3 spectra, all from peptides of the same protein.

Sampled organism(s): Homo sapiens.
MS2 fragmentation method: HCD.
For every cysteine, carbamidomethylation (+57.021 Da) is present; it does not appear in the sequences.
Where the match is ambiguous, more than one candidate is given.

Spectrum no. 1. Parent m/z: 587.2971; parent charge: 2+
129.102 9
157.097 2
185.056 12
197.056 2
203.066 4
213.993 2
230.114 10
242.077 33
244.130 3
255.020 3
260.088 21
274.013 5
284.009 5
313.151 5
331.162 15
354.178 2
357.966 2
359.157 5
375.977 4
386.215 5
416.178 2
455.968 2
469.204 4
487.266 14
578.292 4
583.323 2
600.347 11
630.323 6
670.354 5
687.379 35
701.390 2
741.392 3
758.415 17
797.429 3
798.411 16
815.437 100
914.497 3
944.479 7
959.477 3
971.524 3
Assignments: 230.11 y2 | 386.22 y3 | 487.27 y4 | 600.35 y5 | 687.38 y6 | 758.42 y7 | 815.44 y8 | 914.50 y9 | 971.52 y10 | 203.07 b2 | 260.09 b3 | 359.16 b4 | 416.18 b5 | 944.48 b10 | 583.32 y5-NH3 | 670.35 y6-NH3 | 741.39 y7-NH3 | 797.43 y8-H2O | 798.41 y8-NH3 | 185.06 b2-H2O | 242.08 b3-H2O | 469.20 b6-H2O | 331.16 a4 | 578.29 precursor-H2O^2+ | 129.10 internal-GV-CO | 157.10 internal-GV | 244.13 internal-SGV
Peptide matches: {"DSGVGASLTRPN": 0.99}

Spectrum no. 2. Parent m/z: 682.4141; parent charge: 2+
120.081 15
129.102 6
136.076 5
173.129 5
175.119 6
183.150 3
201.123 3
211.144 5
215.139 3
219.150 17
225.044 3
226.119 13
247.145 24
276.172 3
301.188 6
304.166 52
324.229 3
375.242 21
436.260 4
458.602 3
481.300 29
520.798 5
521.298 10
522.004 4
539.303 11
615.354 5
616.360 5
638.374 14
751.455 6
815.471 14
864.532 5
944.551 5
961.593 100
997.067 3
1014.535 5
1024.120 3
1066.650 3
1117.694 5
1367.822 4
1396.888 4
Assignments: 175.12 y1 | 539.30 y4 | 638.37 y5 | 751.46 y6 | 864.53 y7 | 961.59 y8 | 481.30 y8^2+ | 1117.69 y10 | 247.15 b2 | 304.17 b3 | 219.15 a2 | 276.17 a3 | 183.15 internal-PL-CO | 211.14 internal-PL | 324.23 internal-PLI | 120.08 imm F
Peptide matches: {"VFGVPLIVHVQR": 0.99}

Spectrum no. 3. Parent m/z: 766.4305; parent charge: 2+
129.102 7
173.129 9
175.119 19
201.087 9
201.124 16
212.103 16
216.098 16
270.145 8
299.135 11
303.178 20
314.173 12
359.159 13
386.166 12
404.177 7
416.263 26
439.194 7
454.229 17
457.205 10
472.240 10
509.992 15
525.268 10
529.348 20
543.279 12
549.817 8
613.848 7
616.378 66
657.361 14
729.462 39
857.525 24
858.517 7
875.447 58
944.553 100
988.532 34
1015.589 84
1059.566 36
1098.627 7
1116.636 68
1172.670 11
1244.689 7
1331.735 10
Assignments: 175.12 y1 | 303.18 y2 | 416.26 y3 | 529.35 y4 | 616.38 y5 | 729.46 y6 | 857.53 y7 | 944.55 y8 | 1015.59 y9 | 1116.64 y10 | 1244.69 y11 | 1331.74 y12 | 201.12 b2 | 1098.63 y10-H2O | 549.82 y10-H2O^2+ | 613.85 y11-H2O^2+ | 657.36 y12-H2O^2+ | 270.15 b3-H2O | 173.13 a2 | 216.10 internal-SQ | 404.18 internal-SSQT
Peptide matches: {"ISSQTASQLSLLQR": 0.90}

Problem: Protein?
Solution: StAR-related lipid transfer protein 13 (STARD13, Q9Y3M8).

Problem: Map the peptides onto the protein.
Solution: DSGVGASLTRPN (571-582), ISSQTASQLSLLQR (605-618), VFGVPLIVHVQR (660-671).

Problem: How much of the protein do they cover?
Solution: Covered residues: 38/1113 (3%).